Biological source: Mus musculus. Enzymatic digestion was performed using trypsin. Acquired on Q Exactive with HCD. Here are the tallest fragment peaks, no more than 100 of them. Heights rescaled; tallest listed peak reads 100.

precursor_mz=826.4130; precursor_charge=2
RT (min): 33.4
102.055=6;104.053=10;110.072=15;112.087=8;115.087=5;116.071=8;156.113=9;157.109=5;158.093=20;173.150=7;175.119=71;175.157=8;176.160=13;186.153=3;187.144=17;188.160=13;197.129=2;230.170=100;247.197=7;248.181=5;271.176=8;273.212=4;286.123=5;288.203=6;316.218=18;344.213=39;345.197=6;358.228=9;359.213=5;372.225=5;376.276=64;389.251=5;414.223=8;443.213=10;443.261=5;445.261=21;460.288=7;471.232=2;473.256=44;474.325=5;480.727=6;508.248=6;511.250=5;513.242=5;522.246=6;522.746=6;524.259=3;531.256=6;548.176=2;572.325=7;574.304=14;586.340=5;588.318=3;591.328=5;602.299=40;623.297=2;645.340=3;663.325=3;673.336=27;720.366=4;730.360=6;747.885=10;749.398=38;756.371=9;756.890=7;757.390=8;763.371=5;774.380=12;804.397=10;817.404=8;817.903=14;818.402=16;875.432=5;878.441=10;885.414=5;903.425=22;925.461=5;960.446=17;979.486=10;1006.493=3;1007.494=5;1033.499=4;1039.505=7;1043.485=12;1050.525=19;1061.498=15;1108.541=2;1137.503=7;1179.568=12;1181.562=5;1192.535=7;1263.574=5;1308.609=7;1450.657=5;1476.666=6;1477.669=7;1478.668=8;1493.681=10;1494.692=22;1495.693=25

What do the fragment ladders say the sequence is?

A neutral mass of 1650.811 Da follows from the precursor at m/z 826.4130 with charge 2+.

For the y series, read from the C-terminus and start from water plus a proton (19.018):
y1 175.119: +156.101 = R
y2 288.203: +113.084 = L/I
y3 389.251: +101.048 = T
y4 460.288: +71.037 = A
y5 591.328: +131.040 = M
y7 749.398: +158.070 = a gap that fits A + S, or G + T (order open)
y8 878.441: +129.043 = E
y9 979.486: +101.045 = T
y10 1050.525: +71.039 = A
y11 1179.568: +129.043 = E
y12 1308.609: +129.041 = E
Remaining mass between the last y ion and MH+: 343.21 = N with the terminal +229.16

b ions, from the N-terminus, starting at a proton (1.007):
b1 344.213: +343.206 = N with the terminal +229.16
b2 473.256: +129.043 = E
b3 602.299: +129.043 = E
b4 673.336: +71.037 = A
b5 774.380: +101.044 = T
b6 903.425: +129.045 = E
b7 960.446: +57.021 = G
b8 1061.498: +101.052 = T
b9 1192.535: +131.037 = M
b10 1263.574: +71.039 = A
Final b -> MH+ less water: 370.23 = unidentified residues

Matched to [+229.1629]-NEEATEGTMATLR, 1650.809 Da calc. These steps cannot tell L from I.

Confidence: almost certain
Ion assignments: 230.170 -> tag ion | 175.119 -> y1 | 473.256 -> b2 | 602.299 -> b3 | 344.213 -> b1 | 749.398 -> y7 | 673.336 -> b4 | 903.425 -> b6 | 445.261 -> a2 | 158.093 -> y1-NH3 | 1050.525 -> y10 | 316.218 -> a1 | 960.446 -> b7 | 818.402 -> prec-NH3(2+) 13C | 1061.498 -> b8 | 817.903 -> prec-NH3(2+) | 574.304 -> a3 | 774.380 -> b5 | 1043.485 -> b8-H2O | 1179.568 -> y11 | 979.486 -> y9 | 104.053 -> imm. M | 878.441 -> y8 | 756.371 -> b5-H2O | 817.404 -> prec-H2O(2+) | 271.176 -> y2-NH3 | 112.087 -> imm. R-NH3 | 1192.535 -> b9 | 460.288 -> y4 | 1308.609 -> y12 | 102.055 -> imm. E | 288.203 -> y2 | 885.414 -> b6-H2O | 157.109 -> y1-H2O | 389.251 -> y3 | 1263.574 -> b10 | 591.328 -> y5 | 372.225 -> y3-NH3 | 443.261 -> y4-NH3 | 875.432 -> a6 | 1033.499 -> y10-NH3 | 645.340 -> a4